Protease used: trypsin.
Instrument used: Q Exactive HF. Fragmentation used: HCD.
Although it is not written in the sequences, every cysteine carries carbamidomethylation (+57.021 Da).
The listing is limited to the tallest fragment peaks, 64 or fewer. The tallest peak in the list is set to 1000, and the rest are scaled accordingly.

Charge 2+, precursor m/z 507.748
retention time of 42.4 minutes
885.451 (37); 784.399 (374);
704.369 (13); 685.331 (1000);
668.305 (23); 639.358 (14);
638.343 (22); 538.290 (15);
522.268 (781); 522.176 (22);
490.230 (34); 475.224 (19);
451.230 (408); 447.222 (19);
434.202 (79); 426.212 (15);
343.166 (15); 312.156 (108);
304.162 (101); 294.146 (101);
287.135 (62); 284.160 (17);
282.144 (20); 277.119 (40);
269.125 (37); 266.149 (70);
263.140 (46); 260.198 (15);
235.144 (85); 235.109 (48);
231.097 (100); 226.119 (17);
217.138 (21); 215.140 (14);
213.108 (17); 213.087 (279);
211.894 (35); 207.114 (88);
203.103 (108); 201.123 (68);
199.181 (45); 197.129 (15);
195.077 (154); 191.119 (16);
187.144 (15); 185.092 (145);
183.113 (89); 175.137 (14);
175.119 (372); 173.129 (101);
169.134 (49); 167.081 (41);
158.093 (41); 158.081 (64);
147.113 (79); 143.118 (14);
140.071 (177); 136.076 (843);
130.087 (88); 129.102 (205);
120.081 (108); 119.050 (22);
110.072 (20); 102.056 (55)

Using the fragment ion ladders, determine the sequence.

The 2+ precursor at m/z 507.748 corresponds to a neutral mass of 1013.481 Da.

Start at 19.018 (water plus a proton) and follow the y series from the C-terminus:
y1 175.119: +156.101 = R
y2 304.162: +129.043 = E
y3 451.230: +147.068 = F
y4 522.268: +71.038 = A
y5 685.331: +163.063 = Y
y6 784.399: +99.068 = V
y7 885.451: +101.052 = T
Gap between the last y ion and the whole peptide (MH+): 129.04 = E

matched_peptide = ETVYAFER; calculated_mass = 1013.482 Da.

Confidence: high, 99%
Fragment assignments:
a(1)	102.056
imm(F)	120.081
imm(Y)	136.076
y(1)-NH3	158.093
internal-TV-CO	173.129
y(1)	175.119
internal-TV-H2O	183.113
internal-TV	201.123
a(2)	203.103
internal-YA-CO	207.114
b(2)-H2O	213.087
b(2)	231.097
internal-YA	235.109
internal-VY-CO	235.144
internal-VY	263.140
internal-FE	277.119
y(2)-NH3	287.135
y(2)	304.162
b(3)-H2O	312.156
y(5)++	343.166
y(3)-NH3	434.202
y(3)	451.230
b(4)-H2O	475.224
y(4)	522.268
y(5)-NH3	668.305
y(5)	685.331
y(6)	784.399
y(7)	885.451